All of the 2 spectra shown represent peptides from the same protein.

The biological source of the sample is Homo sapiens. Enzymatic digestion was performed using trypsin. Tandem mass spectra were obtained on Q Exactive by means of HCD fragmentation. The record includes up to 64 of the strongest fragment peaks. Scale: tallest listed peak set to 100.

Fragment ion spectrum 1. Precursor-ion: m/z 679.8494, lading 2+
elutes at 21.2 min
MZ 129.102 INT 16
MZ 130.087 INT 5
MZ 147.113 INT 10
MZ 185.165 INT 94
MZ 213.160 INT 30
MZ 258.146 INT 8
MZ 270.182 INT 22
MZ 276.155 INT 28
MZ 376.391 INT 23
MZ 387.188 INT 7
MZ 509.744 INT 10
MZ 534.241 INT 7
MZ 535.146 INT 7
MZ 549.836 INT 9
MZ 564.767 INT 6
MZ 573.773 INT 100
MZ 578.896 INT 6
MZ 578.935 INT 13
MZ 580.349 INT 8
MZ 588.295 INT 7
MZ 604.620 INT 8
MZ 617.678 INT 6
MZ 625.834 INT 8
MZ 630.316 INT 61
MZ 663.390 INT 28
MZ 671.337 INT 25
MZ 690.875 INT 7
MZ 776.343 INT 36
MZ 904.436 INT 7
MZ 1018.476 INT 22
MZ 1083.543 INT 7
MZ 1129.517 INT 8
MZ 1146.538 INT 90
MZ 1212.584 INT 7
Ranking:
1) VIGANKNQEEEK	99%
Marked peaks:
MZ 129.102 INT 16 y1-H2O
MZ 130.087 INT 5 y1-NH3
MZ 147.113 INT 10 y1
MZ 185.165 INT 94 a2
MZ 213.160 INT 30 b2
MZ 258.146 INT 8 y2-H2O
MZ 270.182 INT 22 b3
MZ 276.155 INT 28 y2
MZ 376.391 INT 23 n/a
MZ 387.188 INT 7 y3-H2O
MZ 509.744 INT 10 y8++
MZ 534.241 INT 7 y4
MZ 535.146 INT 7 n/a
MZ 549.836 INT 9 n/a
MZ 564.767 INT 6 y10-H2O++
MZ 573.773 INT 100 y10++
MZ 578.896 INT 6 n/a
MZ 578.935 INT 13 n/a
MZ 580.349 INT 8 n/a
MZ 588.295 INT 7 n/a
MZ 604.620 INT 8 n/a
MZ 617.678 INT 6 n/a
MZ 625.834 INT 8 n/a
MZ 630.316 INT 61 y11++
MZ 663.390 INT 28 n/a
MZ 671.337 INT 25 precursor-NH3++
MZ 690.875 INT 7 n/a
MZ 776.343 INT 36 y6
MZ 904.436 INT 7 y7
MZ 1018.476 INT 22 y8
MZ 1083.543 INT 7 b10
MZ 1129.517 INT 8 y10-NH3
MZ 1146.538 INT 90 y10
MZ 1212.584 INT 7 b11

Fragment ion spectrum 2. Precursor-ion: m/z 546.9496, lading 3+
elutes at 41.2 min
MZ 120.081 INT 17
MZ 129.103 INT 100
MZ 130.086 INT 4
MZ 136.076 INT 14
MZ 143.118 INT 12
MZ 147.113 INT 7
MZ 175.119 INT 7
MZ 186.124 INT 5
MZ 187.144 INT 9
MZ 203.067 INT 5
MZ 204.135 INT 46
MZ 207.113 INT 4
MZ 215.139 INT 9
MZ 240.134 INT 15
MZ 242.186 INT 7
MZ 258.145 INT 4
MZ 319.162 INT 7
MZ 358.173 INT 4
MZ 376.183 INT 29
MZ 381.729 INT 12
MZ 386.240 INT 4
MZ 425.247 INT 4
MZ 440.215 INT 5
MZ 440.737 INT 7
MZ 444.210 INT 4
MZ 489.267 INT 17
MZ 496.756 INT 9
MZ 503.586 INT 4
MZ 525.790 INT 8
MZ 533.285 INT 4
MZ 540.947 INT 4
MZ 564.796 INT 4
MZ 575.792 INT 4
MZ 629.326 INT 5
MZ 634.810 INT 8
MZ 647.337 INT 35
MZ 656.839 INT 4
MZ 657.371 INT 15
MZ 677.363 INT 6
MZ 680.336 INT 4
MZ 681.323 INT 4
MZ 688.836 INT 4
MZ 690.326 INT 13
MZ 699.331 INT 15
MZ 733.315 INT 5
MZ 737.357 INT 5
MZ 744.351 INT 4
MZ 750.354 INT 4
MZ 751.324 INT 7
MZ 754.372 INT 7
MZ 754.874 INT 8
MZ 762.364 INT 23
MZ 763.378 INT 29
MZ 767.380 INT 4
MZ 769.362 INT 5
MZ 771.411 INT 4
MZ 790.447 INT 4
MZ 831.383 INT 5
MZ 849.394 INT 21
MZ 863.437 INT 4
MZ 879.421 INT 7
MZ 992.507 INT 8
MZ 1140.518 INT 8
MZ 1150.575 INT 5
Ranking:
1) IKEKGSFSDTGLGDGK	99%
Marked peaks:
MZ 120.081 INT 17 imm(F)
MZ 129.103 INT 100 y1-H2O
MZ 130.086 INT 4 y1-NH3
MZ 136.076 INT 14 n/a
MZ 143.118 INT 12 n/a
MZ 147.113 INT 7 y1
MZ 175.119 INT 7 n/a
MZ 186.124 INT 5 y2-H2O
MZ 187.144 INT 9 n/a
MZ 203.067 INT 5 int(SD)
MZ 204.135 INT 46 y2
MZ 207.113 INT 4 n/a
MZ 215.139 INT 9 n/a
MZ 240.134 INT 15 int(KE-H2O)
MZ 242.186 INT 7 b2
MZ 258.145 INT 4 int(KE)
MZ 319.162 INT 7 y3
MZ 358.173 INT 4 y4-H2O
MZ 376.183 INT 29 y4
MZ 381.729 INT 12 n/a
MZ 386.240 INT 4 int(KEK)
MZ 425.247 INT 4 n/a
MZ 440.215 INT 5 n/a
MZ 440.737 INT 7 n/a
MZ 444.210 INT 4 n/a
MZ 489.267 INT 17 y5
MZ 496.756 INT 9 b9++
MZ 503.586 INT 4 n/a
MZ 525.790 INT 8 n/a
MZ 533.285 INT 4 n/a
MZ 540.947 INT 4 precursor-H2O+++
MZ 564.796 INT 4 n/a
MZ 575.792 INT 4 b11++
MZ 629.326 INT 5 y7-H2O
MZ 634.810 INT 8 y13++
MZ 647.337 INT 35 y7
MZ 656.839 INT 4 n/a
MZ 657.371 INT 15 n/a
MZ 677.363 INT 6 n/a
MZ 680.336 INT 4 n/a
MZ 681.323 INT 4 n/a
MZ 688.836 INT 4 n/a
MZ 690.326 INT 13 y14-H2O++
MZ 699.331 INT 15 y14++
MZ 733.315 INT 5 n/a
MZ 737.357 INT 5 n/a
MZ 744.351 INT 4 y8-H2O
MZ 750.354 INT 4 n/a
MZ 751.324 INT 7 n/a
MZ 754.372 INT 7 y15-H2O++
MZ 754.874 INT 8 y15-H2O++ isotope
MZ 762.364 INT 23 y8
MZ 763.378 INT 29 y15++
MZ 767.380 INT 4 n/a
MZ 769.362 INT 5 n/a
MZ 771.411 INT 4 n/a
MZ 790.447 INT 4 b7
MZ 831.383 INT 5 y9-H2O
MZ 849.394 INT 21 y9
MZ 863.437 INT 4 n/a
MZ 879.421 INT 7 n/a
MZ 992.507 INT 8 b9
MZ 1140.518 INT 8 y12
MZ 1150.575 INT 5 b11

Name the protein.
Thyroid hormone receptor-associated protein 3 (THRAP3, Q9Y2W1).

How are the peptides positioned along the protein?
IKEKGSFSDTGLGDGK (372-387), VIGANKNQEEEK (456-467).

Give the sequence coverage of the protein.
3% of the protein: 28 of 955 residues.